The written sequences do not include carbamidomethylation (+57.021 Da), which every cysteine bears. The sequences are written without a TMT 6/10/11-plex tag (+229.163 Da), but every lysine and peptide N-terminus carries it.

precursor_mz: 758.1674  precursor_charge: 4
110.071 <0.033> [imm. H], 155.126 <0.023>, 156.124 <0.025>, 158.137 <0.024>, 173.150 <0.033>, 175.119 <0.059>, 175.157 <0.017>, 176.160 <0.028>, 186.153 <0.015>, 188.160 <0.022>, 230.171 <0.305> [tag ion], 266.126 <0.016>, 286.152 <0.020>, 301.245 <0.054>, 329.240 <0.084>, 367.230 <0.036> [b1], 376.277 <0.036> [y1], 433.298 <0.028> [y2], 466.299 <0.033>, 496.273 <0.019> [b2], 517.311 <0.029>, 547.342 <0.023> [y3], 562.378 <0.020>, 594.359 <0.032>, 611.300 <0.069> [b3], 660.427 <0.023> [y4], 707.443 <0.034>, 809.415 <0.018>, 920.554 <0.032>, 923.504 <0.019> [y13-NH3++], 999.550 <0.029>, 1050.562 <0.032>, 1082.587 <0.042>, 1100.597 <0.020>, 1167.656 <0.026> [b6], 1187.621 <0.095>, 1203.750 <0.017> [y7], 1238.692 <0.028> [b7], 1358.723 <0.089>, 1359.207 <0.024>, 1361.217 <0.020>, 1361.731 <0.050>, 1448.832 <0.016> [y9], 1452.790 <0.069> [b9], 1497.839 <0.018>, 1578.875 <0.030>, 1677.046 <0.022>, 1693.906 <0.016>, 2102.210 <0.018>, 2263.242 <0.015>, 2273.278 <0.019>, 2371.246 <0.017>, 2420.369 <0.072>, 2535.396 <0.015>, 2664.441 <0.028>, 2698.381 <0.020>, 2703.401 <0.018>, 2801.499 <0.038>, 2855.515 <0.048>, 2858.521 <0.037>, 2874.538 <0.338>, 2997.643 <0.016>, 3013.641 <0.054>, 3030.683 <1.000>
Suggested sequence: HEDAQKAVDEMNGKELNGK [strong]
Chemical formula: C118[13C]16H221N31[15N]4O41S | Calculated monoisotopic mass: 3028.6423 Da | Precursor mass error: -0.6 ppm | Backbone bonds with an ion: 12 of 18 | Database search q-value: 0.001

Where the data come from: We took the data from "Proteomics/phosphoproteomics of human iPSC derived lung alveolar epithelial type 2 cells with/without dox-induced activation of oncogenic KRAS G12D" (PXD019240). The sample was obtained from Homo sapiens. Proteolysis: trypsin. Source instrument: Q Exactive HF-X. Multiply charged fragments may be listed at their singly charged m/z, since the data were charge-deconvoluted.